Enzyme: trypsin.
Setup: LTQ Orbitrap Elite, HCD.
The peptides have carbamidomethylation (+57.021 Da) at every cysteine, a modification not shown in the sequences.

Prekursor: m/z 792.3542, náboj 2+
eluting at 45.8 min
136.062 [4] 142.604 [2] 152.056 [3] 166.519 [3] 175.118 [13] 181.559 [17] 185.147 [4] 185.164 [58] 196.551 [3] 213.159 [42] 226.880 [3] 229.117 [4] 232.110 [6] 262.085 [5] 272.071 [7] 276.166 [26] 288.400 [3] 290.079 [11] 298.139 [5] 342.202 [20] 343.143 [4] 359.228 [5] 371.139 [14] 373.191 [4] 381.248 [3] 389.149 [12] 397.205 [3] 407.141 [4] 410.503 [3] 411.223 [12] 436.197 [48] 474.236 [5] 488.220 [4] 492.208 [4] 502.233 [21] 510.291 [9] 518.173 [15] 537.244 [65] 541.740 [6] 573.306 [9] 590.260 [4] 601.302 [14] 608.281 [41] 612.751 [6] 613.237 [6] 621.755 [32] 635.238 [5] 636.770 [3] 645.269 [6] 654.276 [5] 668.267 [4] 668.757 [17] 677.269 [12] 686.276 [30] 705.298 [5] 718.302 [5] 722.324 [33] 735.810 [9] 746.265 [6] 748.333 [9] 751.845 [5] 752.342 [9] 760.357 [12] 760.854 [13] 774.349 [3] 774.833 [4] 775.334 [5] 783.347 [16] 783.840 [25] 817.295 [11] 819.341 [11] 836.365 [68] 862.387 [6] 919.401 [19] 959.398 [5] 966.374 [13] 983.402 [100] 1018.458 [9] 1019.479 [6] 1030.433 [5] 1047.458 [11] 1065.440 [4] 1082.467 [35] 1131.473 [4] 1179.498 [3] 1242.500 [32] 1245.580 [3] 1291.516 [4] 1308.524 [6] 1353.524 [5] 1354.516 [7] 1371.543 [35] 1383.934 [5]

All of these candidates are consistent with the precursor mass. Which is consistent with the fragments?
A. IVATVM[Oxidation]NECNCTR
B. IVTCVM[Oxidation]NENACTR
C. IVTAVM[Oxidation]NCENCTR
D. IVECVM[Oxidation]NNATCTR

Choice D, IVECVM[Oxidation]NNATCTR. The matched b and y ions number 8 for A, 10 for B, 8 for C and 23 for D.

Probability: 0.99
Fragment assignments: 175.12 y1, 276.17 y2, 436.20 y3, 537.24 y4, 608.28 y5, 722.32 y6, 836.37 y7, 983.40 y8, 492.21 y8²⁺, 1082.47 y9, 541.74 y9²⁺, 1242.50 y10, 621.76 y10²⁺, 1371.54 y11, 686.28 y11²⁺, 735.81 y12²⁺, 213.16 b2, 342.20 b3, 502.23 b4, 601.30 b5, 748.33 b6, 862.39 b7, 1047.46 b9, 705.30 y6-NH3, 819.34 y7-NH3, 919.40 y8-CH4SO, 966.37 y8-NH3, 1065.44 y9-NH3, 612.75 y10-H2O²⁺, 613.24 y10-NH3²⁺, 1353.52 y11-H2O, 1354.52 y11-NH3, 654.28 y11-CH4SO²⁺, 677.27 y11-H2O²⁺, 959.40 b8-NH3, 1030.43 b9-NH3, 1131.47 b10-NH3, 1291.52 b11-NH3, 185.16 a2, 474.24 a4, 573.31 a5, 760.36 parent-CH4SO²⁺, 783.35 parent-H2O²⁺, 783.84 parent-NH3²⁺, 229.12 int(VE), 262.09 int(M[Oxidation]N), 272.07 int(EC-H2O), 290.08 int(EC), 371.14 int(VEC-H2O), 389.15 int(VEC), 407.14 int(CVM[Oxidation]), 488.22 int(VECV), 760.85 parent-CH4SO²⁺ isotope